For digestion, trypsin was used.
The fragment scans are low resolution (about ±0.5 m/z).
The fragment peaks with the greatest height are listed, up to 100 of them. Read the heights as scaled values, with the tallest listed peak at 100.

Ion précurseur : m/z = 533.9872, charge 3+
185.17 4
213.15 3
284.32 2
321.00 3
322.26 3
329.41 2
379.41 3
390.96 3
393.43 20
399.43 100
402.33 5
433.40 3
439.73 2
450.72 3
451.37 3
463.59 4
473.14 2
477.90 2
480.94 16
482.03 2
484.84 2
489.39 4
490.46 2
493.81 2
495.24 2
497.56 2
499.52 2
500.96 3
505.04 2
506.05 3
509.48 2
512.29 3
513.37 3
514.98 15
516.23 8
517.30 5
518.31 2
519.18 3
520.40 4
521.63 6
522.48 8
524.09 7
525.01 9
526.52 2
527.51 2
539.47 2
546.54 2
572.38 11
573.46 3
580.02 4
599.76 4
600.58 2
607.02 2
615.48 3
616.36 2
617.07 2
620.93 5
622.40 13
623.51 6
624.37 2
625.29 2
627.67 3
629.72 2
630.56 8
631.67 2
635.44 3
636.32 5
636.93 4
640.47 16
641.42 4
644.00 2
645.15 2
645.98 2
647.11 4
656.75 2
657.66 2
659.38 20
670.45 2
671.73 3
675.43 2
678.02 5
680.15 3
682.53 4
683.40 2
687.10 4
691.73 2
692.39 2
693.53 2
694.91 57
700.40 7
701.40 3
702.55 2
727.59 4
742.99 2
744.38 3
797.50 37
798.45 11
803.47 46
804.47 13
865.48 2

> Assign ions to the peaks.
mz,ion
572.38,y6+
700.40,y7+
797.50,y8+
399.43,y8++
480.94,y9++
640.47,b6+
803.47,b7+
514.98,b9++
622.40,b6-H2O+
393.43,b7-H2O++
522.48,y10-H2O++ or b5-NH3+
573.46,y6+ M+1
623.51,b6-H2O+ M+1
641.42,b6+ M+1
701.40,y7+ M+1
798.45,y8+ M+1
804.47,b7+ M+1

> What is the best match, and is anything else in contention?
KLSPITYPQGLALAK
Confidence: secure, 99%

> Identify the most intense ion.
The peak at m/z 399.43 is assigned to y8++, which represents the last 8 residues (PQGLALAK), charge 2+.

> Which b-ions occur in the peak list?
b6, b7 and b9.

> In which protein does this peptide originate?
Ras-related C3 botulinum toxin substrate 1 (CGI_10025622, K1RGQ0), residues 133 to 147; it is shared, with other genes numbering 6.

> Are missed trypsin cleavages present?
Number missed: 1, directly after K1.